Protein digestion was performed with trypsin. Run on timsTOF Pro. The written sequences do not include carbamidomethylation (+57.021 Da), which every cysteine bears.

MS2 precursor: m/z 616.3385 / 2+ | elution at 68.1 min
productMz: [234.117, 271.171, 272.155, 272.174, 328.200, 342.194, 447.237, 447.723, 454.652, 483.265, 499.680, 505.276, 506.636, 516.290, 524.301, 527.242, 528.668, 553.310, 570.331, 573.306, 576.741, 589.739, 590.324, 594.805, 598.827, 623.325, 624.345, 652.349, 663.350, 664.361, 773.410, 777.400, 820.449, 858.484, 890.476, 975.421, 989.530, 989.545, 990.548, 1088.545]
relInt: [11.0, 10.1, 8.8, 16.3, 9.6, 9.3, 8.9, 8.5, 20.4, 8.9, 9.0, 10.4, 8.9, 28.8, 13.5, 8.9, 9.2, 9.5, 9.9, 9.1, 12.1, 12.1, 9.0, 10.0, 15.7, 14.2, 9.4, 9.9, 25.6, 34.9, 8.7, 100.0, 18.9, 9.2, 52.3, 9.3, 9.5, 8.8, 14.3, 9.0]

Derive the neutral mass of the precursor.
That works out to 1230.662 Da: (m/z − 1.00728) × 2.

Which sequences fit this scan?
LEVLNFMLPR
Reliability: almost certain, 99%
Alternative assignments: -

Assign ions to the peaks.
y2 at 272.174; b3 at 342.194; y4 at 516.290; y5 at 663.350; y6 at 777.400; y7 at 890.476; y8 at 989.545